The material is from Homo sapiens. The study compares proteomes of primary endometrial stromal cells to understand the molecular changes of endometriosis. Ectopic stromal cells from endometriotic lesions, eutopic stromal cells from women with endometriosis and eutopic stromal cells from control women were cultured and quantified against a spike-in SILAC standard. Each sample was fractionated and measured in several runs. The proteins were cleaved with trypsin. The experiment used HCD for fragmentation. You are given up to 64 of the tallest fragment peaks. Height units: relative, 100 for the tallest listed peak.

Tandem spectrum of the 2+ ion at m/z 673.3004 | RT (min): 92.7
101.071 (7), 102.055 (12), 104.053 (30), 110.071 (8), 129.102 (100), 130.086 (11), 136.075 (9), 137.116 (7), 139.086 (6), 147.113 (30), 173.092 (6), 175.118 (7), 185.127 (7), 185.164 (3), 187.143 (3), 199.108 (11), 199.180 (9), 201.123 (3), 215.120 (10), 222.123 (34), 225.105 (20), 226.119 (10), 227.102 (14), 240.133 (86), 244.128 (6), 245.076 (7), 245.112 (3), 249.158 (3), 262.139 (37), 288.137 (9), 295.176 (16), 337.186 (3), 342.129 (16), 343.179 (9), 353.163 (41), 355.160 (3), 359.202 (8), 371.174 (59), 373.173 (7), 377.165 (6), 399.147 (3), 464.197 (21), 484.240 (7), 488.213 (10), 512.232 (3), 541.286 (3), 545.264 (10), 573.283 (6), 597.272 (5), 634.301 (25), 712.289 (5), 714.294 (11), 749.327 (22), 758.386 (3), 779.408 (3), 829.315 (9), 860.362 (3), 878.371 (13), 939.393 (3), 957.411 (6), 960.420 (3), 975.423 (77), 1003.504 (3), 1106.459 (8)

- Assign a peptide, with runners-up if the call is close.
  [Gln->pyro-Glu]-QKMPEDGLSDDK
Est. probability: 99%

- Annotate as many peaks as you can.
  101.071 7 immonium Q
102.055 12 immonium E
104.053 30 immonium M
110.071 8 none
129.102 100 y1-H2O
130.086 11 y1-NH3
136.075 9 none
137.116 7 none
139.086 6 none
147.113 30 y1
173.092 6 none
175.118 7 none
185.127 7 none
185.164 3 none
187.143 3 none
199.108 11 int PE-CO
199.180 9 none
201.123 3 int LS
215.120 10 none
222.123 34 b2-H2O
225.105 20 none
226.119 10 none
227.102 14 int PE
240.133 86 b2
244.128 6 y2-H2O
245.076 7 int ED
245.112 3 y2-NH3
249.158 3 none
262.139 37 y2
288.137 9 none
295.176 16 none
337.186 3 none
342.129 16 int PED
343.179 9 a3
353.163 41 b3-H2O
355.160 3 none
359.202 8 none
371.174 59 b3
373.173 7 int DGLS
377.165 6 y3
399.147 3 int PEDG
464.197 21 y4
484.240 7 none
488.213 10 y9(2+)
512.232 3 int PEDGL
541.286 3 none
545.264 10 none
573.283 6 none
597.272 5 b5
634.301 25 y6
712.289 5 b6
714.294 11 none
749.327 22 y7
758.386 3 none
779.408 3 none
829.315 9 none
860.362 3 y8-H2O
878.371 13 y8
939.393 3 none
957.411 6 y9-H2O
960.420 3 none
975.423 77 y9
1003.504 3 none
1106.459 8 y10

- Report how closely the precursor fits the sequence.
  Calc. m/z 673.3006, error -0.4 ppm.

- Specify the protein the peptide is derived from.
  Caldesmon (CALD1, Q05682), residues 620 to 631.